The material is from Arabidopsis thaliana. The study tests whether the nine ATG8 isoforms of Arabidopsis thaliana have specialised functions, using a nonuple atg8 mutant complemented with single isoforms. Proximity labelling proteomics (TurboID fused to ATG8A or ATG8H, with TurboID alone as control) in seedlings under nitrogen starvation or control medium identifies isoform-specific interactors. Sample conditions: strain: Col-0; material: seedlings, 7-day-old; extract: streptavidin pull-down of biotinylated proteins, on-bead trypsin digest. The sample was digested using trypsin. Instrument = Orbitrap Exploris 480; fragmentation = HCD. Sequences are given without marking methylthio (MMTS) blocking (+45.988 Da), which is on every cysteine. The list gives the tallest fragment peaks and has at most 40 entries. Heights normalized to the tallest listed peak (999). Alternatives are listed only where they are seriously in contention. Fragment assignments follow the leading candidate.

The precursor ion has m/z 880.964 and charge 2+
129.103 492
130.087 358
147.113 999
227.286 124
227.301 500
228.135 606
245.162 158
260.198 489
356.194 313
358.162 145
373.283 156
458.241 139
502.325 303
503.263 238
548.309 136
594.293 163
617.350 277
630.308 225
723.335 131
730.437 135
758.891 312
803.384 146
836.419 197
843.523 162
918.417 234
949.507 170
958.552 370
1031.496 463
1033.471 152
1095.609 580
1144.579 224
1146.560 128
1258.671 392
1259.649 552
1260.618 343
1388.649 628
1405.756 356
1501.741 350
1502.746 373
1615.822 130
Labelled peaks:
y1	147.113
y2	260.198
y3	373.283
y4	502.325
y5	617.350
y6	730.437
y7	843.523
y8	958.552
y9	1095.609
y9^2+	548.309
y10	1258.671
y11	1405.756
b3	228.135
b4	356.194
b5	503.263
b7	803.384
b8	918.417
b9	1031.496
b10	1144.579
b11^2+	630.308
b12	1388.649
b13	1501.741
y1-H2O	129.103
y1-NH3	130.087
y12-NH3^2+	758.891
int IDE	358.162
b13 M+1	1502.746
Leading candidate: AGVQFYHDLIDELIK (99%)
Molecular formula: C82H125N19O24
Calculated mass: 1759.9145 Da
Share of listed intensity explained: 77%
Neutral mass: 1759.913 Da
Residues whose order the peaks leave open: A1-V3